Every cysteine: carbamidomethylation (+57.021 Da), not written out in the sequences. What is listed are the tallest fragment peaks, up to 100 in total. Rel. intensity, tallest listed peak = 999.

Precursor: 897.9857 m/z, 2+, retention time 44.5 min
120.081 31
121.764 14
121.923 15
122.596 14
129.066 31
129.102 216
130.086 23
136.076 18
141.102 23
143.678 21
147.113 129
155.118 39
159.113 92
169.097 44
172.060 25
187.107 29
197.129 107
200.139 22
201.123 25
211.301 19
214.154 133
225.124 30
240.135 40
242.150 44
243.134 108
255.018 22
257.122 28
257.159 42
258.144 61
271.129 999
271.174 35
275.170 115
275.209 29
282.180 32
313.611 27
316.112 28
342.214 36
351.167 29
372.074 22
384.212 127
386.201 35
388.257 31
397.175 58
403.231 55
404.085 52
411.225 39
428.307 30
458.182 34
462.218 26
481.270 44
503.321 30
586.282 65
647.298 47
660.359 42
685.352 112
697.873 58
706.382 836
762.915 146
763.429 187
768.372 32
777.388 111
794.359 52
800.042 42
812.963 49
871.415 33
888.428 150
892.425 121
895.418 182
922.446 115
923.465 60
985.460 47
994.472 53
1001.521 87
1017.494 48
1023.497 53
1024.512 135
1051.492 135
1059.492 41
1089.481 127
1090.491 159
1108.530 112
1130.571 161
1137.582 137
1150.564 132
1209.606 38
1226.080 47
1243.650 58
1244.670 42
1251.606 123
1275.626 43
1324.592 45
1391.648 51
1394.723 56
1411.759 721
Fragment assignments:
  147.113 y1 +K
  275.170 y2 +Q
  388.257 y3 +I
  1001.521 y8
  1130.571 y9 +E
  1243.650 y10 +L
  1411.759 y12 +PA
  706.382 y12(2+)
  762.915 y13(2+) +L
  172.060 b1 +[Acetyl]-E
  271.129 b2 +V
  384.212 b3 +L
  481.270 b4 +P
  129.102 y1-18
  130.086 y1-17
  257.159 y2-18
  258.144 y2-17
  1394.723 y12-17
  697.873 y12-17(2+)
  243.134 a2
  141.102 int PA-28
  169.097 int PA
  214.154 int QI-28
  242.150 int QI
  282.180 int LPA
  386.201 int KEQ
  411.225 int PALE
Peptide call: [Acetyl]-EVLPALENNKEQIQK 99%
Elemental formula: C78H131N21O27; Precursor mass error: +2.5 ppm; Protein match: Prefoldin subunit 2 (PFDN2, Q9UHV9); Protein's organism: Homo sapiens; Residues the ladder does not order: N8-Q12

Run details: The sample was sourced from Homo sapiens. The protease used was trypsin. MS2 fragmentation method: HCD.